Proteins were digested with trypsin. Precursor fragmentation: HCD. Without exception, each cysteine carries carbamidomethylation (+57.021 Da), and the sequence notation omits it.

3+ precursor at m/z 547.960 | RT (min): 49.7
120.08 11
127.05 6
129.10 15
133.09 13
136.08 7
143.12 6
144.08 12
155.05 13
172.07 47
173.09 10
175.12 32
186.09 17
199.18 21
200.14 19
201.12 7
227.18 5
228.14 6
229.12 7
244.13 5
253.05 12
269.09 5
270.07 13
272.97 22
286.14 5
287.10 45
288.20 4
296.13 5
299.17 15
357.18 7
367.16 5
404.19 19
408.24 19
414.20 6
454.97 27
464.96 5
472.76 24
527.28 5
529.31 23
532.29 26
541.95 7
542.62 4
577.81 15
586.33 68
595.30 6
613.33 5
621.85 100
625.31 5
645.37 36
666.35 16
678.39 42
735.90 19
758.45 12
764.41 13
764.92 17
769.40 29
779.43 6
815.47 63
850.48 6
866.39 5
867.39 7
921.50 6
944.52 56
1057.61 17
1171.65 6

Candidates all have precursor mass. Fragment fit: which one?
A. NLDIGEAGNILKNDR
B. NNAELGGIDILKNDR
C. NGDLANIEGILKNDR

C.

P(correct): 99%
Fragment ions: 144.08 (a2), 155.05 (b2-17), 172.07 (b2), 175.12 (y1), 186.09 (int. AN), 199.18 (int. IL-28), 200.14 (int. NI-28), 201.12 (int. DL-28), 227.18 (int. IL), 228.14 (int. NI), 229.12 (int. DL), 269.09 (b3-18), 270.07 (b3-17), 286.14 (int. GDL), 287.10 (b3), 299.17 (int. LAN), 357.18 (int. NIE), 404.19 (y3), 408.24 (y7^2), 472.76 (y8^2), 529.31 (y9^2), 532.29 (y4), 577.81 (y10-17^2), 586.33 (y10^2), 613.33 (y11-17^2), 621.85 (y11^2), 645.37 (y5), 678.39 (y12^2), 735.90 (y13^2), 758.45 (y6), 764.41 (y14^2), 764.92 (y14^2 13C), 815.47 (y7), 867.39 (b9-17), 944.52 (y8), 1057.61 (y9), 1171.65 (y10)